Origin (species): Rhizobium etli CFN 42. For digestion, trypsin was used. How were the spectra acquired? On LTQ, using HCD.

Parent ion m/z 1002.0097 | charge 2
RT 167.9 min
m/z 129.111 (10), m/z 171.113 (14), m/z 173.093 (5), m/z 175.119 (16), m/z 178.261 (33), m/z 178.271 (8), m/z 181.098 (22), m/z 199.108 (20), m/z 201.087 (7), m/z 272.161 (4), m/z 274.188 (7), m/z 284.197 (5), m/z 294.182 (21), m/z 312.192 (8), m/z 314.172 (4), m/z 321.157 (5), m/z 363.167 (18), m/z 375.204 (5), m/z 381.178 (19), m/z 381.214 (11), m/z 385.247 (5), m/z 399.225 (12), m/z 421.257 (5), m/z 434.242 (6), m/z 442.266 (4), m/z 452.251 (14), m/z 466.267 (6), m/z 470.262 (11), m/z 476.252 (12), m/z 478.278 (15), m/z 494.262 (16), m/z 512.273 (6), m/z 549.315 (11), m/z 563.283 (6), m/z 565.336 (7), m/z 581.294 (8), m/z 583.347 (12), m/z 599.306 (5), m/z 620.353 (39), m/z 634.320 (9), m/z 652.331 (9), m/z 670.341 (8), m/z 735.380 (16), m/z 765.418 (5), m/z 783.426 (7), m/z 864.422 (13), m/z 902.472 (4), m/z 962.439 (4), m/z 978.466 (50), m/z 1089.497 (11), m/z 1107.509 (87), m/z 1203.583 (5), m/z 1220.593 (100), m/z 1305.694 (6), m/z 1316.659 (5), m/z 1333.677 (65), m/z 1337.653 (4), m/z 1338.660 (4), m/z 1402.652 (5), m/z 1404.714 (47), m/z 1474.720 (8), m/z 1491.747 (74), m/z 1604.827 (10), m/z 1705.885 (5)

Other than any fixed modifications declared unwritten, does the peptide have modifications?
Negative.

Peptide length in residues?
Number of residues: 19.

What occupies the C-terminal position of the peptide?
R = arginine.

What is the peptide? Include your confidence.
- EAPTLSALLENEDAAGFVR, probability 0.99

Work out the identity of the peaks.
1220.593 y(11), 1107.509 y(10), 1491.747 y(14), 1333.677 y(12), 978.466 y(9), 1404.714 y(13), 620.353 y(6), 181.098 int(PT-H2O), 294.182 int(PTL-H2O), 199.108 int(PT), 381.178 b(4)-H2O, 175.119 y(1), 735.380 y(7), 494.262 b(5)-H2O, 478.278 y(4), 171.113 int(PT-CO), 864.422 y(8), 583.347 int(PTLSAL), 399.225 int(PTLS), 470.262 int(LLEN), 549.315 y(5), 1089.497 y(10)-H2O, 1604.827 y(15), 652.331 b(7)-H2O, 312.192 int(PTL), 1474.720 y(14)-NH3, 581.294 b(6)-H2O, 670.341 b(7), 201.087 b(2), 783.426 b(8), 274.188 y(2), 512.273 b(5), 599.306 b(6), 765.418 b(8)-H2O, 173.093 a(2), 375.204 int(AGFV), 1705.885 y(16), 421.257 y(3), 1316.659 y(12)-NH3, 385.247 int(LSAL), 272.161 int(LSA)

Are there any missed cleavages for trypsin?
No.

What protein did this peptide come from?
Hypothetical conserved protein (RHE_PB00156, Q2K280), residues 44 to 62.